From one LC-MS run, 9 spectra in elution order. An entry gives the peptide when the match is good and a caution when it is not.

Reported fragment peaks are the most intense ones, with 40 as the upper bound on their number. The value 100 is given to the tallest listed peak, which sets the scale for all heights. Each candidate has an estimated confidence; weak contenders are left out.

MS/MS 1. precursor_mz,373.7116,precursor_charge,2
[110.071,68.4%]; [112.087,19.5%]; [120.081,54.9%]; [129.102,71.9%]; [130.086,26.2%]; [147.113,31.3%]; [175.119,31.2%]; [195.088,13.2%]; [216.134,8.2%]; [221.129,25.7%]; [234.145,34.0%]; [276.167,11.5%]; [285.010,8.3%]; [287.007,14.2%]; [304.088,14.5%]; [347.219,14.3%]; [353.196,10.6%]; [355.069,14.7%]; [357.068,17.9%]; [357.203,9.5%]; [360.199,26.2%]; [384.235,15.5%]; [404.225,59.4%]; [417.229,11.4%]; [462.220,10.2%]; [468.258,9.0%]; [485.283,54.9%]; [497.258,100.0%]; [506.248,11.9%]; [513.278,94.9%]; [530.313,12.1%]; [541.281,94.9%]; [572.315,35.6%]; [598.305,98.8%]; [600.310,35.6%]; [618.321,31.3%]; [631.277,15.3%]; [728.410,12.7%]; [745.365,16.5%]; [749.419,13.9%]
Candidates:
#1 RGIGESK, probability 35%
#2 none of these, probability 65%
Fragment annotation:
112.087: immonium R-NH3
129.102: y1-H2O
130.086: y1-NH3
147.113: y1
216.134: y2-H2O
234.145: y2
384.235: b4
485.283: a5
513.278: b5
572.315: a6
600.310: b6

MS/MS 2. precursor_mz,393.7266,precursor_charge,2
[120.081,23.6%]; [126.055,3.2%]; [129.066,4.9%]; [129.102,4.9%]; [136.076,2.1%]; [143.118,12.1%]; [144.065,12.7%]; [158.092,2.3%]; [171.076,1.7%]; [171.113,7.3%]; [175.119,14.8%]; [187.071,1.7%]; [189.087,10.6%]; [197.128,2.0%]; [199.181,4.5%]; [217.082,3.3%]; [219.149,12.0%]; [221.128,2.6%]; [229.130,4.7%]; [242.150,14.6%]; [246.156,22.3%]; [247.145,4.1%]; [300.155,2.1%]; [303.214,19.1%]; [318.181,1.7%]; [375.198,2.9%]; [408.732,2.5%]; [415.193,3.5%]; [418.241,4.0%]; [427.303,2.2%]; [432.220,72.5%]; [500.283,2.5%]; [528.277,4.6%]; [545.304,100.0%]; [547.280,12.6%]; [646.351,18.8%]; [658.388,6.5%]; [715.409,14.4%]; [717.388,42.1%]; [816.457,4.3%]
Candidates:
#1 AGILGEAR, probability 99%
Modifications: none
Mass error: -1.1 ppm
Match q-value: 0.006
Order taken from the database: none
Fragment annotation:
129.066: b2
143.118: internal-GI-CO
158.092: y1-NH3
171.113: internal-GI
175.119: y1
187.071: internal-GE
229.130: y2-NH3
242.150: b3
246.156: y2
300.155: internal-LGE
375.198: y3
415.193: y4-NH3
432.220: y4
528.277: y5-NH3
545.304: y5
658.388: y6
715.409: y7
Likely co-fragmented peptide: DTFVAVEDKR, 3+, precursor 393.87. Ions: b2 217.082, y2 303.214, y3 418.241, y4 547.280, y5 646.351, y6 717.388, y7 816.457

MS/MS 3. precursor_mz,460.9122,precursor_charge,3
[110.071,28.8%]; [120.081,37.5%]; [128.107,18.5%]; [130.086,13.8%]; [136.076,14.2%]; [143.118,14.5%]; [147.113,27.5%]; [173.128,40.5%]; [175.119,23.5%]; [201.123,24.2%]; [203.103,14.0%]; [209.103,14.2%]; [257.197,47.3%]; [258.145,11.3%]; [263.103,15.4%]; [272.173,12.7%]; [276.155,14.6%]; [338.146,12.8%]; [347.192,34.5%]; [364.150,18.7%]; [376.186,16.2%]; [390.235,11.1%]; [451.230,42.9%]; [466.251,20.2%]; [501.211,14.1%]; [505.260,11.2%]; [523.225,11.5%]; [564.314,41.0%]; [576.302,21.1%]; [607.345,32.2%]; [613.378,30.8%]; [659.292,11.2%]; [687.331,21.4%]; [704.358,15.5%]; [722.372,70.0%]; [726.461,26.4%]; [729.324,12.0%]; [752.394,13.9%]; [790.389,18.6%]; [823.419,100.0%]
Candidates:
#1 HGNDVIIIDTAGR, probability 30%
#2 none of these, probability 70%
Fragment annotation:
110.071: immonium H
175.119: y1
523.225: b5
Likely co-fragmented peptide: HAELLLQADGSVK, 3+, precursor 460.92. Ions: y1 147.113, b2 209.103, b3 338.146, y4 390.235, b4 451.230, y5 505.260, b5 564.314, y6 576.302, y7 704.358

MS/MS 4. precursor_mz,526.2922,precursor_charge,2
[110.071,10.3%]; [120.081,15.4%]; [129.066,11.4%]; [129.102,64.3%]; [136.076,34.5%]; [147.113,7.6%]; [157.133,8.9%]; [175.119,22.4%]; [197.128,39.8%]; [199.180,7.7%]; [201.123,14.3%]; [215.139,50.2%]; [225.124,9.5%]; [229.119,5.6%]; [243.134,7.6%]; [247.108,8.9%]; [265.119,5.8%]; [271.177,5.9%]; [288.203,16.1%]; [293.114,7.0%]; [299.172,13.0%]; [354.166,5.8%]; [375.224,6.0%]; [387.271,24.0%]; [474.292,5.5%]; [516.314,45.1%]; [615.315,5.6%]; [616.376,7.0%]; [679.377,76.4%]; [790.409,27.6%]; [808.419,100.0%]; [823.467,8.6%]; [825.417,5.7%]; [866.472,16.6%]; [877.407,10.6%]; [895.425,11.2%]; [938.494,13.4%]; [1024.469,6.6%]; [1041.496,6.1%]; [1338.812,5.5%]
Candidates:
#1 IGTTYIDLR, probability 85%
#2 none of these, probability 15%
Modifications: none
Mass error: -1.1 ppm
Order taken from the database: G2-T4, I6-D7
Fragment annotation:
136.076: immonium Y
175.119: y1
271.177: y2-NH3
288.203: y2
516.314: y4
679.377: y5
938.494: y8

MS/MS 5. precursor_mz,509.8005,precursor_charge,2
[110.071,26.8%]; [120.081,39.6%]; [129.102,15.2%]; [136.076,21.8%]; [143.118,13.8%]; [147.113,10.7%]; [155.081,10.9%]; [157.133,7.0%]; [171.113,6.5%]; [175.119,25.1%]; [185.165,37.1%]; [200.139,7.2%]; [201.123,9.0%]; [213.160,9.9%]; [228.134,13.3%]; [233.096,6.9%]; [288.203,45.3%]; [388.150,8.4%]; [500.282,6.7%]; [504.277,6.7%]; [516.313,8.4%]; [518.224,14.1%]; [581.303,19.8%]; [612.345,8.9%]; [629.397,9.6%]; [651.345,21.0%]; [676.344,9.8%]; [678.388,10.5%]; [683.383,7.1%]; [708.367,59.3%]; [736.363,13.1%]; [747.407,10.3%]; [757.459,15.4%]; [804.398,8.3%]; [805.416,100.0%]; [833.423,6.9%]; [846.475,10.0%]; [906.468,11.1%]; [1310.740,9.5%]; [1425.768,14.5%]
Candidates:
#1 LNLPIYGTK, probability 55%
#2 none of these, probability 45%
Fragment annotation:
129.102: y1-H2O
136.076: immonium Y
147.113: y1
200.139: a2
228.134: b2
678.388: y6

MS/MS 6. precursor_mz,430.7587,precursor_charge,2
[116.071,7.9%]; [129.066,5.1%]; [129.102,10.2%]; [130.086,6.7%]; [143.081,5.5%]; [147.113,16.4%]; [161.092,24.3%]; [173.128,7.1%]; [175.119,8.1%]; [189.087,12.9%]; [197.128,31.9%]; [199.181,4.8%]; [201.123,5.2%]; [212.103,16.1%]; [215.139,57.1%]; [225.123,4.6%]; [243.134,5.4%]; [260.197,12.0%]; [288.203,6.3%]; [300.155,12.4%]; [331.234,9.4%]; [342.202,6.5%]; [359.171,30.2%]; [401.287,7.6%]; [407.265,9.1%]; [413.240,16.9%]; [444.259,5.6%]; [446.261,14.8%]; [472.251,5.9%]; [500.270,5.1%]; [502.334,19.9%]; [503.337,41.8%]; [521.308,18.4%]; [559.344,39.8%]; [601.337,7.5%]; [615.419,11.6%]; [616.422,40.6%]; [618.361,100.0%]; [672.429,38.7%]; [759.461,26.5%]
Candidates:
#1 TSLLDAIK, probability 99%
Modifications: none
Mass error: +1.6 ppm
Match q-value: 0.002
Order taken from the database: none
Fragment annotation:
129.102: y1-H2O
130.086: y1-NH3
147.113: y1
161.092: a2
189.087: b2
260.197: y2
300.155: internal-LDA
331.234: y3
342.202: internal-LLD
413.240: internal-LLDA
446.261: y4
559.344: y5
672.429: y6
759.461: y7

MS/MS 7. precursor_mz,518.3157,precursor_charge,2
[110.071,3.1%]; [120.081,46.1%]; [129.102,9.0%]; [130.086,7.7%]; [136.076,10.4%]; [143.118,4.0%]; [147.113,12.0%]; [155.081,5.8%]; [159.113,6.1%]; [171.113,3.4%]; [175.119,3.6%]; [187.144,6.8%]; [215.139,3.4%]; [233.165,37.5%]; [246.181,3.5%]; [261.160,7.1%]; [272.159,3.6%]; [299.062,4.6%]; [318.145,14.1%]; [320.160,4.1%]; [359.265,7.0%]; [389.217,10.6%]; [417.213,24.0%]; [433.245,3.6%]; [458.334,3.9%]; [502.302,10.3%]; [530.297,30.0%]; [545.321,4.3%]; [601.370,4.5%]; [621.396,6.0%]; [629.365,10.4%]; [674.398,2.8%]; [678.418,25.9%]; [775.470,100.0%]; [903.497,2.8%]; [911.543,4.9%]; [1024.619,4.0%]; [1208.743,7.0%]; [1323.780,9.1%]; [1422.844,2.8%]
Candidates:
#1 LFPGYVLVK, probability 99%
Modifications: none
Mass error: +0.4 ppm
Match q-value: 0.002
Order taken from the database: L1-F2
Fragment annotation:
120.081: immonium F
129.102: y1-H2O
130.086: y1-NH3
136.076: immonium Y
147.113: y1
155.081: internal-PG
233.165: a2
246.181: y2
261.160: b2
318.145: internal-PGY
320.160: internal-GYV
359.265: y3
417.213: internal-PGYV
433.245: internal-GYVL
458.334: y4
530.297: internal-PGYVL
621.396: y5
629.365: internal-PGYVLV
678.418: y6
775.470: y7

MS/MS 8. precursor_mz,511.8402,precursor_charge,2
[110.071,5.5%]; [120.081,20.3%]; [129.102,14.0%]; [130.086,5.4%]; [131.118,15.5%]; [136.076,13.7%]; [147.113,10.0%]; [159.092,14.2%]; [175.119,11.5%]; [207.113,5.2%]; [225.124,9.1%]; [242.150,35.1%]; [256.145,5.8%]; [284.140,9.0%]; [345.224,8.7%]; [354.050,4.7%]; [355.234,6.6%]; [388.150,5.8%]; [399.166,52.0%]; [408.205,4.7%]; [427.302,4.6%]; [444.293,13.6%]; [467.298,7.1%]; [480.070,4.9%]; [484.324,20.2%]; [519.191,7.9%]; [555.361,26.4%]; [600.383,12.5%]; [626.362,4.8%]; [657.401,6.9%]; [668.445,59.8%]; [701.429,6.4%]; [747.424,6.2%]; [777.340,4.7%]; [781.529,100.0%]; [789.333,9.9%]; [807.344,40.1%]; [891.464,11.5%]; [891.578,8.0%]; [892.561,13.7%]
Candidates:
#1 LQILAPIVR, probability 90%
Modifications: none
Mass error: +1.0 ppm
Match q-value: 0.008
Order taken from the database: L1-Q2, P6-V8
Fragment annotation:
175.119: y1
225.124: b2-NH3
242.150: b2
355.234: b3
467.298: y4-NH3
484.324: y4
555.361: y5
668.445: y6
781.529: y7
892.561: y8-NH3

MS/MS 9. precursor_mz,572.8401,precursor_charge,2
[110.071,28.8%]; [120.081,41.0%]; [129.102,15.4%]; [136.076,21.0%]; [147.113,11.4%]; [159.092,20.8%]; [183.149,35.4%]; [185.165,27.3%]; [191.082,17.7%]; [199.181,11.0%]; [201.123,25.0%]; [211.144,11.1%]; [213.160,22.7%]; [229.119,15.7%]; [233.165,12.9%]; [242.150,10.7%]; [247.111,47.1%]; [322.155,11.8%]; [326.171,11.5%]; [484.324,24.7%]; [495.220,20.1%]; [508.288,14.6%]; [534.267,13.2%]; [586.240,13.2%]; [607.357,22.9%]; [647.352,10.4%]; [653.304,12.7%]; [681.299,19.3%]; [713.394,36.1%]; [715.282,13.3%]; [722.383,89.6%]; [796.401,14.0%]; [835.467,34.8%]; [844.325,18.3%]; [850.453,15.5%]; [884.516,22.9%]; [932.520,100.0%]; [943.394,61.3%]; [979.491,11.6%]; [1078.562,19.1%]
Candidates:
#1 IVPIDVYLGR, probability 95%
Modifications: none
Mass error: +0.4 ppm
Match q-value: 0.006
Order taken from the database: I1-V2, Y7-R10
Fragment annotation:
136.076: immonium Y
185.165: a2
213.160: b2
326.171: internal-PID
508.288: y4
607.357: y5
722.383: y6
835.467: y7
932.520: y8
Likely co-fragmented peptide: IGIIQIVEHPALDAAR, 3+, precursor 572.67. Ions: y7 713.394, y8 850.453, y9 979.491, y10 1078.562

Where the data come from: The digest was prepared with trypsin. Measured on Orbitrap Exploris 480.